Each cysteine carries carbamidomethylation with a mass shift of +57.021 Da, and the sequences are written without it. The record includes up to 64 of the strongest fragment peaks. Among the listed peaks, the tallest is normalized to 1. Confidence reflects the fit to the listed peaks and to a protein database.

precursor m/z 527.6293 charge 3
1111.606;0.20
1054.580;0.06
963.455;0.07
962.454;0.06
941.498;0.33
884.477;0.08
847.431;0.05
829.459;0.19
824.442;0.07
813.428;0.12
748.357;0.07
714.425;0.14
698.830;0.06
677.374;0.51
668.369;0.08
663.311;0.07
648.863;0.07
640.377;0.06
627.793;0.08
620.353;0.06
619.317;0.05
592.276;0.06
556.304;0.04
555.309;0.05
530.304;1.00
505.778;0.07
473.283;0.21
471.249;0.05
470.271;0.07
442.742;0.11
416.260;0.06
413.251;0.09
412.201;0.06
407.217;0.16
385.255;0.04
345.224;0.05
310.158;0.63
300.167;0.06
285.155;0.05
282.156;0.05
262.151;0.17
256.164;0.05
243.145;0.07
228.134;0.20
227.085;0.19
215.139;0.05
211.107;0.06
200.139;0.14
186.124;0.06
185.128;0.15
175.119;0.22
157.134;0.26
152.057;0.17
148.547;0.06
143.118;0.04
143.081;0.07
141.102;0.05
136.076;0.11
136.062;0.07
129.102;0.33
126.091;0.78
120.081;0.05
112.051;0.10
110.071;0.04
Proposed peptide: RVEAALGACHLAKGK - 90%
Precursor error: +2.8 ppm | Share of listed intensity explained: 14% | Bond coverage: 3 of 14 | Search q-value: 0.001 | Protein: 1-phosphatidylinositol 4,5-bisphosphate phosphodiesterase beta-2 (Plcb2, A3KGF7) | Position in protein: 180-194 | Order not shown by the fragments: R1-A5, A8-K15
Assignments: 110.071: immonium H, 120.081: b_2-17^2, 129.102: y_1-18, 186.124: y_2-18, 385.255: y_4-18, 442.742: y_8^2, 471.249: y_9^2, 640.377: b_6, 884.477: y_8, 941.498: y_9, 1054.580: y_10

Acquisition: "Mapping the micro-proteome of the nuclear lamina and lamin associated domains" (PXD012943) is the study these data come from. Material from Mus musculus was analysed. The digestion used trypsin. Fragmentation was carried out by HCD, with LTQ Orbitrap as the instrument.